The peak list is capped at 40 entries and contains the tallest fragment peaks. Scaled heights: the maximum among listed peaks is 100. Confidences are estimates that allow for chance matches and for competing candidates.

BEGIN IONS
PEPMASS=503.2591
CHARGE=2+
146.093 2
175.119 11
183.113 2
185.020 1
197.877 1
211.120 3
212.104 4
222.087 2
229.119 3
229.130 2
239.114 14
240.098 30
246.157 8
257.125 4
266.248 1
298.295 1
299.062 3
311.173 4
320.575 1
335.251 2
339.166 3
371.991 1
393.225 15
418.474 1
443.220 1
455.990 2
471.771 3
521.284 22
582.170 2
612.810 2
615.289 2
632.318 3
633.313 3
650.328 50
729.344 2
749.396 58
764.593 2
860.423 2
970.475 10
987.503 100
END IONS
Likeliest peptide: QQVEQFAR
Confidence in the match: confident, 99%
Modifications: none | Elemental formula: C43H68N14O14 | Calculated monoisotopic mass: 1004.5039 Da | Error: -0.3 ppm | Bonds covered: 6 of 7 | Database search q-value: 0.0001 | Protein's organism: Mus musculus | Neutral mass: 1004.504 Da | Residues whose order the peaks leave open: none
Fragment annotation: y1 (175.119); y2 (246.157); y3 (393.225); y4 (521.284); y5 (650.328); y6 (749.396); b2 (257.125); y5-H2O (632.318); y7-NH3 (860.423); b2-H2O (239.114); b2-NH3 (240.098); b3-NH3 (339.166); a2 (229.130); internal VE (229.119)

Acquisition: organism=Mus musculus. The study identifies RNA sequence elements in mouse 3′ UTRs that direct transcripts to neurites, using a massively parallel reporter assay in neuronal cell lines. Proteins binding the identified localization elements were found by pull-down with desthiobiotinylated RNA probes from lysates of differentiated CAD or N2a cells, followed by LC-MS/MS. Desthiobiotinylated in vitro transcribed RNA probes on streptavidin beads incubated with differentiated CAD or N2a cell lysate; eluates TCA-precipitated, microwave-assisted trypsin digestion; nanoAcquity UPLC with Q Exactive, HCD; MaxQuant label-free. Sample details: material: RNA pull-down eluate from differentiated neuronal cell lysate; extract: desthiobiotinylated RNA affinity purification. Digestion: trypsin. Spectra were acquired on Q Exactive HF. Charge deconvolution was applied to those fragments whose charge was readable.